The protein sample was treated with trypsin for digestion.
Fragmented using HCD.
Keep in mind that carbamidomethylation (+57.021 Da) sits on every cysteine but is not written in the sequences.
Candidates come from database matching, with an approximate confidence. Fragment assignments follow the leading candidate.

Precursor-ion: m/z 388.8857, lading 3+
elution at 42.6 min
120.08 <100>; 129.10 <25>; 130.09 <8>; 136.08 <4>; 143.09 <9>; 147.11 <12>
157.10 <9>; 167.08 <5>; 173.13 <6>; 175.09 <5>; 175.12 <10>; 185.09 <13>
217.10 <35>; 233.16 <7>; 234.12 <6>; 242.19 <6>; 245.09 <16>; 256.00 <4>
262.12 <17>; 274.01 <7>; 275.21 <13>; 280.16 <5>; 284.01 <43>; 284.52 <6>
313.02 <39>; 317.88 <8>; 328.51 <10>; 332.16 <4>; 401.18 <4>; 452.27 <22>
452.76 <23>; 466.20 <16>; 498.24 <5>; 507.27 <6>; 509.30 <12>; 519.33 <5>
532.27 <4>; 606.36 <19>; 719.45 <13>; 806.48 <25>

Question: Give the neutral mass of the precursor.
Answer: Using (m/z − 1.00728) × 3, the mass is 1163.635 Da.

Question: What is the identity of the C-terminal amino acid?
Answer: That is lysine (K).

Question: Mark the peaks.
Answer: y_1 +K = 147.11 | y_2 +K = 275.21 | y_4 +MI = 519.33 | y_5 +S = 606.36 | y_6 +I = 719.45 | y_7 +S = 806.48 | y_8^2 +P = 452.27 | y_9^2 +N = 509.30 | b_2 +FN = 262.12 | y_1-H2O = 129.10 | y_1-NH3 = 130.09 | b_2-NH3 = 245.09 | a_2 = 234.12 | internal PS-CO = 157.10 | internal PS-H2O = 167.08 | internal PS = 185.09 | internal IK = 242.19 | internal ISM = 332.16 | F immonium = 120.08

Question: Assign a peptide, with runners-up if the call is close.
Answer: FNPSISMIKK (0.99)